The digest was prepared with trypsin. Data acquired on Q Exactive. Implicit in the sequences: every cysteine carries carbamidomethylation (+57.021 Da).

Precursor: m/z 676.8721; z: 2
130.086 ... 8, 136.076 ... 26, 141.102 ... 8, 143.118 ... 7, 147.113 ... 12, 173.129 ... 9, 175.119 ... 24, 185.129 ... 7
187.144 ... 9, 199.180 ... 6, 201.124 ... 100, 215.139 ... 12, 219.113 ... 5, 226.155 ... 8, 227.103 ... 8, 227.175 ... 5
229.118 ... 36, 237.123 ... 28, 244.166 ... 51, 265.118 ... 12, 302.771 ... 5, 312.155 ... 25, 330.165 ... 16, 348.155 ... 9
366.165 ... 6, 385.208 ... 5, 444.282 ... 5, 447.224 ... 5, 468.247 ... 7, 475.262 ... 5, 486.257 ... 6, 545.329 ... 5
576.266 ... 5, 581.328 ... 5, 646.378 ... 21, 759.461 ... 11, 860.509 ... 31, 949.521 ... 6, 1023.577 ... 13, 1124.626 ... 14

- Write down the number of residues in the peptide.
  The peptide is 12 residues long.

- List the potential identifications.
  DITYTITTSIPK - 0.99

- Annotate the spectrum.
  a2 201.124
y2 244.166
b2 229.118
y8 860.509
internal-TY-CO 237.123
Imm-Y 136.076
b3-H2O 312.155
y6 646.378
b3 330.165
y10 1124.626
y9 1023.577
y1 147.113
internal-TY 265.118
internal-IT 215.139
y7 759.461
internal-IT-CO 187.144
internal-TYT-H2O 348.155
y2-H2O 226.155
y1-NH3 130.086
internal-TYT 366.165
b5-H2O 576.266
y4 444.282
y5 545.329

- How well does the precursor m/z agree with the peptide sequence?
  Theoretical m/z 676.8690; mass error +4.5 ppm.